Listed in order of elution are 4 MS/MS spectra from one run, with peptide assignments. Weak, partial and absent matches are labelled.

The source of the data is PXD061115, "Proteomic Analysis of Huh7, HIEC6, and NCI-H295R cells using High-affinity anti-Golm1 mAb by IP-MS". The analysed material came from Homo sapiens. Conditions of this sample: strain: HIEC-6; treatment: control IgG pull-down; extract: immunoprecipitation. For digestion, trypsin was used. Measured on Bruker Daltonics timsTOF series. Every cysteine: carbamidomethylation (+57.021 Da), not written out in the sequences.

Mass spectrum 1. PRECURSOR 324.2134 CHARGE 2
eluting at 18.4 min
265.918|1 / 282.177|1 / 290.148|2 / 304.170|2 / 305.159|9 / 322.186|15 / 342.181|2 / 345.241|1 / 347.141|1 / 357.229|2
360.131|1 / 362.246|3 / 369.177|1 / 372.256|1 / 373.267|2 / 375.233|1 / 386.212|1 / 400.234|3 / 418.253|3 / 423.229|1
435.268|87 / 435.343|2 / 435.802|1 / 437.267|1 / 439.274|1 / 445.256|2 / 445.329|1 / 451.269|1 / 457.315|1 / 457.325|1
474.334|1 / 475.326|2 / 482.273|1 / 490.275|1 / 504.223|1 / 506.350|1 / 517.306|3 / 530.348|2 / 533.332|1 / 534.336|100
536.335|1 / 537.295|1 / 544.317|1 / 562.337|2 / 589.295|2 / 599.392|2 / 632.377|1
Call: not identified
Neutral mass: 646.412 Da

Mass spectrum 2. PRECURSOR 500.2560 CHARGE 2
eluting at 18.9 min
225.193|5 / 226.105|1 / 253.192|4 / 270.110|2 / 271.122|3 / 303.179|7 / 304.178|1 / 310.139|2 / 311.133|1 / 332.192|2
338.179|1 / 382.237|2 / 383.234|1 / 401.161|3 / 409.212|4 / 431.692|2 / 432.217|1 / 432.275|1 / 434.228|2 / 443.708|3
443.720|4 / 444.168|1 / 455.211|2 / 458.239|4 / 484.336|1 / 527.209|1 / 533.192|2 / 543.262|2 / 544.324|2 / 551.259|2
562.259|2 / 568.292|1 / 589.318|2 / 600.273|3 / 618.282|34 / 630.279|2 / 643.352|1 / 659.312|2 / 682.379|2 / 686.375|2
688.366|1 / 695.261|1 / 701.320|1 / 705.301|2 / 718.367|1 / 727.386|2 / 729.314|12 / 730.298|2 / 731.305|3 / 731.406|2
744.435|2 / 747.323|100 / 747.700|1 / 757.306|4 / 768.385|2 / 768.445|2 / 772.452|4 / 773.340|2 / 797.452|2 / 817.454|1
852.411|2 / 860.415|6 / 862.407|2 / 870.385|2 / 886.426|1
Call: not identified
Neutral mass: 998.497 Da

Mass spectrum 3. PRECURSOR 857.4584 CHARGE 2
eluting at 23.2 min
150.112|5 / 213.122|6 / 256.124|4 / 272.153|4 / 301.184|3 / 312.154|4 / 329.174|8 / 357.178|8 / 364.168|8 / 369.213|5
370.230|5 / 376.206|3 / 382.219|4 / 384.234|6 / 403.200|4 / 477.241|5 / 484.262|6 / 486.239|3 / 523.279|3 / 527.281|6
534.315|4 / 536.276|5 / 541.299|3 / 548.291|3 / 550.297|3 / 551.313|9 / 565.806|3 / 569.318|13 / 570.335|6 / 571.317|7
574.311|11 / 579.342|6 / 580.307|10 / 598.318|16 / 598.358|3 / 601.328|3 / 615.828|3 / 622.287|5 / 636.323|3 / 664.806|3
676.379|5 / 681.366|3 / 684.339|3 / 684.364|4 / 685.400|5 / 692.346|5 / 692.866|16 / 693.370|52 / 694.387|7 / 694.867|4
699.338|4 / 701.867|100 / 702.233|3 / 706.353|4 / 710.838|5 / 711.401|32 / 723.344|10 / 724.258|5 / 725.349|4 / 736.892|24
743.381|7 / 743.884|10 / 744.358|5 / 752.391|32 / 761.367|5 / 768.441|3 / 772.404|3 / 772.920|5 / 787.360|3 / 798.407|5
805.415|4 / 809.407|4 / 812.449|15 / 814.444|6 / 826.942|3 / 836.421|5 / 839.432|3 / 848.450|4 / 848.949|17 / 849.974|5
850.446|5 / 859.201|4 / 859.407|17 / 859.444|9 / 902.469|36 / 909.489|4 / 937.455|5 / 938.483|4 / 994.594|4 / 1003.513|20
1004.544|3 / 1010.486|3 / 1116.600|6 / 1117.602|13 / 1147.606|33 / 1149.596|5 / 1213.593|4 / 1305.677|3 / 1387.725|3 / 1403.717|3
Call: no confident match
Neutral mass: 1712.902 Da

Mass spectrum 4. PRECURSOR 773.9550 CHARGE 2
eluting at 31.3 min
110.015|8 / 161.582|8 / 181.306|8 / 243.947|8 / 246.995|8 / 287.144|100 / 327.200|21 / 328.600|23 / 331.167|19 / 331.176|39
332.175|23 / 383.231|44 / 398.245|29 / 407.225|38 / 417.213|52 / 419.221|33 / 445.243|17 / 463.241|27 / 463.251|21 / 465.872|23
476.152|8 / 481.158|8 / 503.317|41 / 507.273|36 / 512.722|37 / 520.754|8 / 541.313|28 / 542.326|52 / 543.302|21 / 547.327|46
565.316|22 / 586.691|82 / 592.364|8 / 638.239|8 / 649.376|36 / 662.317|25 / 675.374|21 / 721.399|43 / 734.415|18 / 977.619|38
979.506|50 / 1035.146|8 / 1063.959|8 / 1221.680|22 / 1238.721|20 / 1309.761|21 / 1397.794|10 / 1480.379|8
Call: unidentified
Neutral mass: 1545.895 Da